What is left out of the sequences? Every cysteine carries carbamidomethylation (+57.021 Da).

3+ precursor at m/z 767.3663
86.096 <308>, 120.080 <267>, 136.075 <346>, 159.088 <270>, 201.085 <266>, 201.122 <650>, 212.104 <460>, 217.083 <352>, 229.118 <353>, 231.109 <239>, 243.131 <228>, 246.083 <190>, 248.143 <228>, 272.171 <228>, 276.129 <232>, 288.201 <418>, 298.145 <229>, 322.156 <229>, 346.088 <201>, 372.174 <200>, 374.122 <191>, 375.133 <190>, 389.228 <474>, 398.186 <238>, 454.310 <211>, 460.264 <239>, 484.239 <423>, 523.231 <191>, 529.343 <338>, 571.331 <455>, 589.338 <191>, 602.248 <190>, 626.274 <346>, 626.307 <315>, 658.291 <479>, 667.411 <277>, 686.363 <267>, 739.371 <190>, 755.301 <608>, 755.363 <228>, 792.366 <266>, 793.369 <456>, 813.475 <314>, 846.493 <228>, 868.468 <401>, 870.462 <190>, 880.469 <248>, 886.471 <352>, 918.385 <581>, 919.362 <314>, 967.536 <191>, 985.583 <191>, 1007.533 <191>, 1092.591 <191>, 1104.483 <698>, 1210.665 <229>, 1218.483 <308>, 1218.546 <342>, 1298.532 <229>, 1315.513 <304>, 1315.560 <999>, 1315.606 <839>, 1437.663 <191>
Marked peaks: y5 at 626.274 | y7 at 918.385 | y10 at 1315.560 | y10++ at 658.291 | b5 at 589.338 | b8 at 886.471 | y10-NH3 at 1298.532 | b5-H2O at 571.331 | b8-H2O at 868.468 | b9-H2O at 967.536 | a2 at 248.143 | PNW internal at 398.186 | Imm-L/I at 86.096 | Imm-F at 120.080 | Imm-Y at 136.075
Top candidate: QFLLSPAEVPNWYEFSGCR, 90%
Modified residues: only the fixed ones; Chemical formula: C106H150N26O30S; Calculated monoisotopic mass: 2299.0732 Da; Error: +1.7 ppm; Intensity explained: 28%; Bond coverage: 5 of 18; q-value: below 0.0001; Protein: Beta/gamma crystallin domain-containing protein 1 (CRYBG1, Q9Y4K1); Position in protein: 1965-1983; Measured neutral mass: 2299.077 Da; Residues the ladder does not order: Q1-S5, P6-E8, P10-W12, Y13-E14, F15-R19

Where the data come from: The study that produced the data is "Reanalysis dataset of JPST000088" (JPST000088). In terms of species, the sample is from Homo sapiens. Proteolysis was carried out with trypsin. Spectra from TripleTOF 5600.